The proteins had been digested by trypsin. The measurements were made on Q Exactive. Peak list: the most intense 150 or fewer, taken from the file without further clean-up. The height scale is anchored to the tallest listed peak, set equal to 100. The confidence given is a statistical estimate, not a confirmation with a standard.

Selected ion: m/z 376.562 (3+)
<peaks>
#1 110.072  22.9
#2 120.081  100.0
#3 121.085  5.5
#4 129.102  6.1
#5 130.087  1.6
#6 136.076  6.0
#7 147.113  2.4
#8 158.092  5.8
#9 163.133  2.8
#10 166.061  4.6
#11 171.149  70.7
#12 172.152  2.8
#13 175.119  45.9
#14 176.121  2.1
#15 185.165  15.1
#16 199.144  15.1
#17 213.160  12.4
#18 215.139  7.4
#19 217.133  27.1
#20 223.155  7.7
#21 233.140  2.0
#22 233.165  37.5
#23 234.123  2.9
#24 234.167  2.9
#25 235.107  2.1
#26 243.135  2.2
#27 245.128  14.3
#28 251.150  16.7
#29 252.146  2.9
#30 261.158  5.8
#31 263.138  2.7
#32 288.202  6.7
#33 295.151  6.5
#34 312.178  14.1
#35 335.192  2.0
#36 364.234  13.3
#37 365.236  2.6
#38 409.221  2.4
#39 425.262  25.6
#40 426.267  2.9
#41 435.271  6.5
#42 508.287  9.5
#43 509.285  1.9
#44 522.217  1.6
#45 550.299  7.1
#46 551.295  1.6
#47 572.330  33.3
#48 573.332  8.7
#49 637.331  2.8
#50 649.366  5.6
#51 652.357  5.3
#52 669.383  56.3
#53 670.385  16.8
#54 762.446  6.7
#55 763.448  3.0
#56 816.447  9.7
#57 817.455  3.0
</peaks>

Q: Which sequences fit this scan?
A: VVLFPFLHR 0.99

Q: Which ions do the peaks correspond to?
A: 175.119: y1, 312.178: y2, 425.262: y3, 572.330: y4, 669.383: y5, 335.192: y5^2+, 816.447: y6, 199.144: b2, 158.092: y1-NH3, 295.151: y2-NH3, 652.357: y5-NH3, 171.149: a2, 185.165: VL-CO internal, 213.160: VL internal, 217.133: FP-CO internal, 223.155: LH-CO internal, 233.165: LF-CO internal, 245.128: FP internal, 251.150: LH internal, 261.158: LF internal, 110.072: imm(H), 120.081: imm(F), 121.085: imm(F) iso1, 172.152: a2 iso1, 176.121: y1 iso1, 234.167: LF-CO internal iso1, 426.267: y3 iso1, 573.332: y4 iso1, 670.385: y5 iso1, 817.455: y6 iso1

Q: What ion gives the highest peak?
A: m/z 120.081 is imm(F): the immonium ion of phenylalanine.